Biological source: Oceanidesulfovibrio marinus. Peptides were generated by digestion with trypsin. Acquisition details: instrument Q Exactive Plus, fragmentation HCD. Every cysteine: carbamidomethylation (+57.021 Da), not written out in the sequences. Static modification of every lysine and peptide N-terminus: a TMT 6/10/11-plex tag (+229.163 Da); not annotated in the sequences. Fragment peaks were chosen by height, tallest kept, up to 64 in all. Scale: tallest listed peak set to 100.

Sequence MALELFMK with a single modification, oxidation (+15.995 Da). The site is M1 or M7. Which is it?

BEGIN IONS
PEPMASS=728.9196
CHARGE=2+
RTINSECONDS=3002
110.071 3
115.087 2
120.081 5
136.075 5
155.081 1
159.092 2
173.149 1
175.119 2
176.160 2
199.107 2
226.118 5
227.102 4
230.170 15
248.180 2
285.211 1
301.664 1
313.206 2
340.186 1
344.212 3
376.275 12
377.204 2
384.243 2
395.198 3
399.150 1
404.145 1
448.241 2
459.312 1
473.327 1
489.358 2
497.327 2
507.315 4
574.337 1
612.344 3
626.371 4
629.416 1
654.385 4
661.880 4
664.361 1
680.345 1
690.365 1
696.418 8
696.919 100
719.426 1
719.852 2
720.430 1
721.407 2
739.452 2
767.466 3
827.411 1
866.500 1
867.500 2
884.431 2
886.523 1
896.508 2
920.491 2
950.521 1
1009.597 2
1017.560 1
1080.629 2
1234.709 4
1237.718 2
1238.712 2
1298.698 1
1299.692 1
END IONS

Compatible with y(2) at 507.315, y(3) at 654.385 and y(4) at 767.466: M1. Not compatible: M7. The modification resides on M1; written in full, M[Oxidation]ALELFMK.

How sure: firm, 99%
Matched peaks: 376.275: y(1), 507.315: y(2), 654.385: y(3), 767.466: y(4), 896.508: y(5), 1009.597: y(6), 1080.629: y(7), 377.204: b(1), 448.241: b(2), 690.365: b(4), 950.521: b(6), 384.243: b(2)-CH4SO, 497.327: b(3)-CH4SO, 626.371: b(4)-CH4SO, 739.452: b(5)-CH4SO, 886.523: b(6)-CH4SO, 1017.560: b(7)-CH4SO, 696.919: parent-CH4SO^2+, 120.081: immonium F, 230.170: whole tag